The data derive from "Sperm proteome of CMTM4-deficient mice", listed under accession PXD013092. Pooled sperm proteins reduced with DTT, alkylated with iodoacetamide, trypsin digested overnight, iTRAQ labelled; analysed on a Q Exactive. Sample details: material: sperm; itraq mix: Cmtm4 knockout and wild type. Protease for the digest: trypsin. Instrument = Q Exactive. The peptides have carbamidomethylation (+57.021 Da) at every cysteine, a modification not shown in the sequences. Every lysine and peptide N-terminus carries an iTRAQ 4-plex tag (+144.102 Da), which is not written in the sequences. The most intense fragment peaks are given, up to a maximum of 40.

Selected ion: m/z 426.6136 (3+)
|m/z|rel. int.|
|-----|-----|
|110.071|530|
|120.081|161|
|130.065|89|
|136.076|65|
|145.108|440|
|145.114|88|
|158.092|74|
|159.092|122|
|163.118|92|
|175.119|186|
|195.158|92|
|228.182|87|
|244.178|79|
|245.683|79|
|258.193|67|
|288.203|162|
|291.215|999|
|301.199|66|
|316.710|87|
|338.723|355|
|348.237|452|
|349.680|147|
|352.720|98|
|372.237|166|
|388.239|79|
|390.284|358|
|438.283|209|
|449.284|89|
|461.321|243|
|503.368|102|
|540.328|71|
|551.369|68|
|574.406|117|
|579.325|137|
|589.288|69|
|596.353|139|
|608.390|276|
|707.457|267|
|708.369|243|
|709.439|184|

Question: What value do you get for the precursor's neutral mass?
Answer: Mass (neutral) 1276.819 Da, computed as (m/z − 1.00728) × 3.

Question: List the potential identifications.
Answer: KTWAIVK (confidence 99%)

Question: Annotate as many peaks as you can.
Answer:
- 291.215: y1
- 390.284: y2
- 503.368: y3
- 574.406: y4
- 352.720: b3^2
- 388.239: b4^2
- 372.237: y5-NH3^2
- 159.092: imm(W)
- 145.108: whole tag

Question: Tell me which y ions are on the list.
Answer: y1, y2, y3 and y4.